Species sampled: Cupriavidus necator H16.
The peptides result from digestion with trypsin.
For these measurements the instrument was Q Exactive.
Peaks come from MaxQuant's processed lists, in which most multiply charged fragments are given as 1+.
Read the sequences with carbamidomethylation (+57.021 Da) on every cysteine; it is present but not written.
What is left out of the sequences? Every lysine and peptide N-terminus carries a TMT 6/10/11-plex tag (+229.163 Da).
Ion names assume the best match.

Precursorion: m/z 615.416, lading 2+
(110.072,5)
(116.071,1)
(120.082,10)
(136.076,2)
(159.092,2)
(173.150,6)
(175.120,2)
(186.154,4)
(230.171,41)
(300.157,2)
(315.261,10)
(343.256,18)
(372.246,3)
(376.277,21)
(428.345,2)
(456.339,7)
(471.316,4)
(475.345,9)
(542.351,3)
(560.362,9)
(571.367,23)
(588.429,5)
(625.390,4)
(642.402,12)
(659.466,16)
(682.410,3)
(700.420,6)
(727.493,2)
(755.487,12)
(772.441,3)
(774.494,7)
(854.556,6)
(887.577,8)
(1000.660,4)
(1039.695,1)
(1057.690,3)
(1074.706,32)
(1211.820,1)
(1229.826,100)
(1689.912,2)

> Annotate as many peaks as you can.
cleaved tag = 230.171; int LDA = 300.157; a(1) = 315.261; b(1) = 343.256; y(1) = 376.277; a(2) = 428.345; b(2) = 456.339; y(2) = 475.345; b(3) = 571.367; y(3) = 588.429; b(4) = 642.402; y(4) = 659.466; a(5) = 727.493; b(5) = 755.487; y(5) = 774.494; b(6) = 854.556; y(6) = 887.577; precursor = 1229.826

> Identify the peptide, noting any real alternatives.
LLDALVK [near certain]